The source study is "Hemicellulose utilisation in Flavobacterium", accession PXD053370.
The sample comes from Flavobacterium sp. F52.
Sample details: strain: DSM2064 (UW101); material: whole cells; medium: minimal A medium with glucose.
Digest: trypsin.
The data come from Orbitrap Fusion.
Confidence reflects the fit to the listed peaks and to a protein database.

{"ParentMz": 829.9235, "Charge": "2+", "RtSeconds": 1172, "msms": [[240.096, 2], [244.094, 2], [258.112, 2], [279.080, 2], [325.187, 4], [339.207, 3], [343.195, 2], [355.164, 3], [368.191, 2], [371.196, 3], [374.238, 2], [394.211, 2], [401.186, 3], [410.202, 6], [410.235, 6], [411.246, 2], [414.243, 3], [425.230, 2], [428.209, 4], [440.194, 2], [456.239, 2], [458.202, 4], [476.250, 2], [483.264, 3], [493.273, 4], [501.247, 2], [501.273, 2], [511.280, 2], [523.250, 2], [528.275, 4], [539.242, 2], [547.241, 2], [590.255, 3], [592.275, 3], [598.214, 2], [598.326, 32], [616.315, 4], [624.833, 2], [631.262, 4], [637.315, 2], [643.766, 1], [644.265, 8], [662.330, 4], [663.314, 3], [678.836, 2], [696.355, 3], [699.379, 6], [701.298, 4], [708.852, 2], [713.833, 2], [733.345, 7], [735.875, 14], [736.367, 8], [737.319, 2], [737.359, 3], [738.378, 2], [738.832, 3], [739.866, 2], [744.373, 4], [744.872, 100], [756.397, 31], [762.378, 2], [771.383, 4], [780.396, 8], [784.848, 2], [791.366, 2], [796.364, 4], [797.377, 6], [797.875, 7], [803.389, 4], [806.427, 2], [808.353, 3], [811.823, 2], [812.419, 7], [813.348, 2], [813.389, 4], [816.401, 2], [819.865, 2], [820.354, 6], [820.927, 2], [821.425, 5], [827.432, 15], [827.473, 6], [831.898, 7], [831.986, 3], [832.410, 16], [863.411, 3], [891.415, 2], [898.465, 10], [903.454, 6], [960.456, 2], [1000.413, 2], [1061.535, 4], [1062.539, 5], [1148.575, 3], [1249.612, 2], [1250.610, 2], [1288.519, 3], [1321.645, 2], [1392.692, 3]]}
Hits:
- VAPAATSYAAGTPSPAAR [99%]
Mods: none | Matched intensity: 60% | Bonds covered: 14 of 17 | Measured neutral mass: 1657.832 Da
Annotated peaks:
y16^2+	744.872
b7	598.326
y8	756.397
b9	832.410
y9	827.432
y16-18^2+	735.875
y10	898.465
y16-17^2+	736.367
y17^2+	780.396
b5	410.235
b10	903.454
y7	699.379
precursor-17^2+	821.425
b12 iso1	1062.539
int. PAATS	428.209
b6-18	493.273
y17-18^2+	771.383
b12	1061.535
y13-18^2+	616.315
y12	1148.575
y15^2+	696.355
y4	414.243
b4	339.207
y5-18	483.264
y8-18	738.378
y5	501.273
precursor-18^2+	820.927
y13 iso1	1250.610
b6	511.280
y13	1249.612